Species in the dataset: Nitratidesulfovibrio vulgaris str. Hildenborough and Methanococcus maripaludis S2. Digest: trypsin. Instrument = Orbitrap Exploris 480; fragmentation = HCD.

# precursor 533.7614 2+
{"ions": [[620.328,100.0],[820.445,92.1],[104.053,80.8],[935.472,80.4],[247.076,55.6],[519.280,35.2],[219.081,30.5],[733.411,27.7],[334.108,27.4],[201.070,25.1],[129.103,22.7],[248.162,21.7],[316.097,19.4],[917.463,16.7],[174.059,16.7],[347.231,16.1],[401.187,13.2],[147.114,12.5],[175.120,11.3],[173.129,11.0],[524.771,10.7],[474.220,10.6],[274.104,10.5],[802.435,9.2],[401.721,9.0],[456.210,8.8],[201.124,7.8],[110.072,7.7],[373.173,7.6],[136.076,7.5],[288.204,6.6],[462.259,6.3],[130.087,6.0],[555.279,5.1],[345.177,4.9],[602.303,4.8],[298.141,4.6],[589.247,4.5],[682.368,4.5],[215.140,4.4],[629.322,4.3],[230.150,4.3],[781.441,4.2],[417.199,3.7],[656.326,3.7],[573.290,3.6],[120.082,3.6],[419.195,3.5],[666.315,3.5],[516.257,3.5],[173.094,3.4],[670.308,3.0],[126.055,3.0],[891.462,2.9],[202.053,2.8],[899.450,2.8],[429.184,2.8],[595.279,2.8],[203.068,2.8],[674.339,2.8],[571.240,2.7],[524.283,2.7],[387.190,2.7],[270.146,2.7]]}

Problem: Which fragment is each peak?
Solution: 147.11 is y1 +K | 248.16 is y2 +T | 347.23 is y3 +V | 462.26 is y4 +D | 519.28 is y5 +G | 620.33 is y6 +T | 733.41 is y7 +L | 820.45 is y8 +S | 935.47 is y9 +D | 247.08 is b2 +MD | 334.11 is b3 +S | 129.10 is y1-18 | 130.09 is y1-17 | 230.15 is y2-18 | 802.44 is y8-18 | 401.72 is y8-18^2 | 917.46 is y9-18 | 316.10 is b3-18 | 429.18 is b4-18 | 219.08 is a2 | 173.13 is SL-28 internal | 201.12 is SL internal | 203.07 is DS internal | 215.14 is LT internal | 274.10 is TGD internal | 373.17 is TGDV internal | 387.19 is LTGD internal | 417.20 is DSLT internal | 104.05 is immonium M

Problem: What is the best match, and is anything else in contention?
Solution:
#1 MDSLTGDVTK (high)